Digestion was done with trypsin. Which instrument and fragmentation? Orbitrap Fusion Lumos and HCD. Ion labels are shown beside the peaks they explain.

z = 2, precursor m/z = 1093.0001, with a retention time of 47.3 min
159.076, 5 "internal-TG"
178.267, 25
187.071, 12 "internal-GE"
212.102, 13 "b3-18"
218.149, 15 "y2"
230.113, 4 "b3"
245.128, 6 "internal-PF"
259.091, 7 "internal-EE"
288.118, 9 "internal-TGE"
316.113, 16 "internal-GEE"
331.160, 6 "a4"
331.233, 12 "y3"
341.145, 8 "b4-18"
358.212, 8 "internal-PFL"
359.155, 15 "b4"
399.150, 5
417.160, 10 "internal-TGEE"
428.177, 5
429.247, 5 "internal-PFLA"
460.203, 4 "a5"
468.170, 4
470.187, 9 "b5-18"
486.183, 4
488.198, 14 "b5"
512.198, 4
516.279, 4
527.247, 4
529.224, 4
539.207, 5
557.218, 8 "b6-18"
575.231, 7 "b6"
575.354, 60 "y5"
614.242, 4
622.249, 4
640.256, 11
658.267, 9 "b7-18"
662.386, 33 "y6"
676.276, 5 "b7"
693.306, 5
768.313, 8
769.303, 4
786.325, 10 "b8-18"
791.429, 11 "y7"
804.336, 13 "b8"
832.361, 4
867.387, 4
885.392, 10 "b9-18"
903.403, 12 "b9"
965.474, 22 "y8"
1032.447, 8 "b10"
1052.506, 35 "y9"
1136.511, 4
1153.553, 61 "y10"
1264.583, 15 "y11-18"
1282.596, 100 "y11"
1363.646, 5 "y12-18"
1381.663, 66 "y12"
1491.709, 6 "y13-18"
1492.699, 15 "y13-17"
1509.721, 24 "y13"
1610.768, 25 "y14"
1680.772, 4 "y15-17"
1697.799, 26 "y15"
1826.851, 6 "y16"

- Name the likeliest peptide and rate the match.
  * ATGEESTQVETSC(+71.04)ESPFLAK: 90%

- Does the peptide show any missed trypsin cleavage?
  Count: 0.

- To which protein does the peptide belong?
  Microtubule-associated protein (MAP2, A0A8I5R684, Papio anubis), residues 856 to 875.

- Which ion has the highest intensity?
  m/z 1282.596, ion y11, the last 11 residues (ETSCESPFLAK), charge 1+.